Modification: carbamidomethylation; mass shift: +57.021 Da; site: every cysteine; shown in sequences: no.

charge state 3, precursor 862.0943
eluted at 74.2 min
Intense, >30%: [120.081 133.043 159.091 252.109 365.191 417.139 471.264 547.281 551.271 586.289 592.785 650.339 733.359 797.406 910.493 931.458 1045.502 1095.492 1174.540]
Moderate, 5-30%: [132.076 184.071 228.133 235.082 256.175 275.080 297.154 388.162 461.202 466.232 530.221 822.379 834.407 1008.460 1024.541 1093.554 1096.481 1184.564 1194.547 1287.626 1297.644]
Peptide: NHIWVFINCLIENPTFDSQTK[Label:13C(6)15N(2)]
Est. probability: 99%
Mods: a heavy SILAC label on K21
Calculated monoisotopic mass: 2583.2671 Da
Bond coverage: 17 of 20
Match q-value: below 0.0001
Species: Homo sapiens
Fragment matches:
ion	m/z
imm F	120.08
imm C(cam)	133.04
imm W	159.09
internal IN	228.13
b2-NH3	235.08
b2	252.11
y2	256.18
internal NC	275.08
b3	365.19
internal INC	388.16
internal PTFD	461.20
y8²⁺	466.23
y4	471.26
b4	551.27
y5	586.29
b9²⁺	592.79
b5	650.34
y6	733.36
b6	797.41
y7	834.41
b7	910.49
y8	931.46
b8	1024.54
y9	1045.50
y10	1174.54
b9	1184.56
y11	1287.63
b10	1297.64

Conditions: Organism: Homo sapiens. Sample conditions: strain: HEK293T; material: nuclear extract pull-down; extract: mononucleosome pull-down, in-gel digest; bait: H2AK119ub1 mononucleosome and unmodified H2A mononucleosome mixed. The protease here was trypsin. Note that the data were acquired on Q Exactive with HCD fragmentation.